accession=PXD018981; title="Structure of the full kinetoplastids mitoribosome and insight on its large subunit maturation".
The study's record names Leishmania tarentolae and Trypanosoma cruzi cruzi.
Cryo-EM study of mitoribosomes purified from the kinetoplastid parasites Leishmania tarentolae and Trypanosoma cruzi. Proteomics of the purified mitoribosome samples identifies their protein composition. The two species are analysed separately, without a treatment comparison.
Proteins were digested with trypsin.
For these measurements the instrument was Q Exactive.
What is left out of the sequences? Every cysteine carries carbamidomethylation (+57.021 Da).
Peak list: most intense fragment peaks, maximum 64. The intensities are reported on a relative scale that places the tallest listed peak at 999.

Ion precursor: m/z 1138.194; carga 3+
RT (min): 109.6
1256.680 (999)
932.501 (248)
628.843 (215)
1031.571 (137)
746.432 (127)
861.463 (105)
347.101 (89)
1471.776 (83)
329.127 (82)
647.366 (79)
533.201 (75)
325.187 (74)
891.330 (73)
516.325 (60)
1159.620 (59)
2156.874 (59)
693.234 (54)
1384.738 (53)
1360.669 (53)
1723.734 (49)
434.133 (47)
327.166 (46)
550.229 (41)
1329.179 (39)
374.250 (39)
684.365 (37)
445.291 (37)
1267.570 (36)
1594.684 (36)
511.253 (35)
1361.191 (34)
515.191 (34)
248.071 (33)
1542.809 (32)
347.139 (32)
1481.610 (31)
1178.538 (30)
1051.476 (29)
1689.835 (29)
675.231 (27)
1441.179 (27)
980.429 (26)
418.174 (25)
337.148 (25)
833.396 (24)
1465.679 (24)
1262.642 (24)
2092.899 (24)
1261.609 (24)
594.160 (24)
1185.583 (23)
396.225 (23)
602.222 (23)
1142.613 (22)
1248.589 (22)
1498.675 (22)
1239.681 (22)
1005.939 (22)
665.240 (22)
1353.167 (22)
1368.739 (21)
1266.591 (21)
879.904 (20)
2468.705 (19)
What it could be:
* VSCADCPTPYSKDIEM[+15.9949]ASQPQVADVMAAAKR (99%)
PTMs: oxidation on M16; Formula: C141H230N40O50S4; Calculated monoisotopic mass: 3411.5567 Da; Protein's organism: Leishmania tarentolae; Measured neutral mass: 3411.560 Da; Residues whose order the peaks leave open: V1-C3, P7-T8, P9-D13, A29-R31
Interpreted peaks:
374.25: y3
445.29: y4
516.33: y5
647.37: y6
746.43: y7
861.46: y8
932.50: y9
1031.57: y10
1159.62: y11
1256.68: y12
628.84: y12(2+)
1384.74: y13
1471.78: y14
1542.81: y15
1689.84: y16
1261.61: y23(2+)
1360.67: y25(2+)
347.14: b3
418.17: b4
533.20: b5
693.23: b6
891.33: b8
1481.61: b13
1594.68: b14
1723.73: b15
2156.87: b19
1142.61: y11-NH3
684.37: y13-NH3(2+)
329.13: b3-H2O
515.19: b5-H2O
675.23: b6-H2O
2092.90: b19-CH4SO
1267.57: b23-H2O(2+)
665.24: a6
248.07: internal-SC
325.19: internal-PQV
347.10: internal-CAD
396.23: internal-PQVA
434.13: internal-SCAD
511.25: internal-PQVAD